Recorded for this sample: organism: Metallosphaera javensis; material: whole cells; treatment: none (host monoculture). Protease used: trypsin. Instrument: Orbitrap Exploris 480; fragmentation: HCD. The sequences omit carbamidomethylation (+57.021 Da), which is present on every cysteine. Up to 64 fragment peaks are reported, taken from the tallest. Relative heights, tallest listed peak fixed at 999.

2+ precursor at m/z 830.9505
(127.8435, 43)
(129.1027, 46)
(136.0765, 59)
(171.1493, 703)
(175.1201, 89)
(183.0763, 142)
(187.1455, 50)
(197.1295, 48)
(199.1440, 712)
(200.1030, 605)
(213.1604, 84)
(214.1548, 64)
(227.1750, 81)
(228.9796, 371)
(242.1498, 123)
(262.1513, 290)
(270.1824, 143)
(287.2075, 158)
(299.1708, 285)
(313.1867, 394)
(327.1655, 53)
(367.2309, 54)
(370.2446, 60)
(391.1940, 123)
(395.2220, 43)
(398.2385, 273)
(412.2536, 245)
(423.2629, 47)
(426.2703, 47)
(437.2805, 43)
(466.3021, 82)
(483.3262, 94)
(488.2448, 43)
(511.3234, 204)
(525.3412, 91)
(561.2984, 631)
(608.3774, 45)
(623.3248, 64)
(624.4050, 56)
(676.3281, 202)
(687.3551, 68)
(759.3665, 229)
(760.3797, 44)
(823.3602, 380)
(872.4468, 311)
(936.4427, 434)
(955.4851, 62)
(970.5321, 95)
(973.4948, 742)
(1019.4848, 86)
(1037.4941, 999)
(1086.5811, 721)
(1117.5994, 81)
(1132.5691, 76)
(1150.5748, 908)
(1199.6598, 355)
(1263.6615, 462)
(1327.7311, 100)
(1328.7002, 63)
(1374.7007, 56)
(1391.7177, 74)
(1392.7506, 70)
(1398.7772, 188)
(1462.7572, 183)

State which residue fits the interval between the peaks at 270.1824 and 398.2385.
The distance between the peaks is 128.0561, which fits the residue mass of glutamine (Q), 128.0586.

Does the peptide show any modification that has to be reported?
Yes; oxidation on M9.

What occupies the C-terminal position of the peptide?
The residue is arginine (R).

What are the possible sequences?
VVAQLLTLM(ox)DGLESR [99%]

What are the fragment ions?
175.12: y1; 262.15: y2; 391.19: y3; 561.30: y5; 676.33: y6; 823.36: y7; 936.44: y8; 1037.49: y9; 1150.57: y10; 1263.66: y11; 1391.72: y12; 1462.76: y13; 199.14: b2; 270.18: b3; 398.24: b4; 511.32: b5; 624.41: b6; 759.37: y7-CH4SO; 872.45: y8-CH4SO; 973.49: y9-CH4SO; 1019.48: y9-H2O; 1086.58: y10-CH4SO; 1132.57: y10-H2O; 1199.66: y11-CH4SO; 623.32: y11-H2O^2; 1374.70: y12-NH3; 687.36: y12-H2O^2; 171.15: a2; 370.24: a4; 483.33: a5; 200.10: int(AQ); 214.15: int(QL-CO); 227.18: int(LL); 242.15: int(QL); 299.17: int(VAQ); 313.19: int(AQL); 412.25: int(VAQL); 426.27: int(AQLL)

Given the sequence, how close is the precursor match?
Calculation gives m/z 830.9506, hence an error of -0.1 ppm.